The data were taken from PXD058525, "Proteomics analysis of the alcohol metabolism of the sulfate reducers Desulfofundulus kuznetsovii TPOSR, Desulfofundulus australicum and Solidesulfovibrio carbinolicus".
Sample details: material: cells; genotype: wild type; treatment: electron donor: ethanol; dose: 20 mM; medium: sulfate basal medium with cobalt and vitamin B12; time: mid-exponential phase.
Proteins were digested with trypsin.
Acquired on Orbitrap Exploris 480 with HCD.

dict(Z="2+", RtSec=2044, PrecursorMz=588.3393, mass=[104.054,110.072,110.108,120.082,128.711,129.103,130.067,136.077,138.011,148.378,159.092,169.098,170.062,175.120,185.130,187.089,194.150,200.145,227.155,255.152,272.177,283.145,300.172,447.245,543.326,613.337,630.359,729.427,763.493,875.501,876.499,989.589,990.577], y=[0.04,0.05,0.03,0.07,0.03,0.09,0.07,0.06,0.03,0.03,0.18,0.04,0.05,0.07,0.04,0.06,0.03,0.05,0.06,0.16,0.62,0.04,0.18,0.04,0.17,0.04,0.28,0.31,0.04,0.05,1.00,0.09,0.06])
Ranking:
1. WIFVSPGLTR - very strong
PTMs: none
Monoisotopic mass: 1174.6499 Da
Precursor error: +12.0 ppm
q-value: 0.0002
From protein: DNA polymerase III subunit delta (C3Y92_19195, A0A4P6I5B0)
Residues: 126-135
Matched peaks:
- 175.12: y1
- 543.33: y5
- 630.36: y6
- 729.43: y7
- 876.50: y8
- 989.59: y9
- 300.17: b2
- 447.25: b3
- 613.34: y6-17
- 272.18: a2
- 120.08: immonium F
- 159.09: immonium W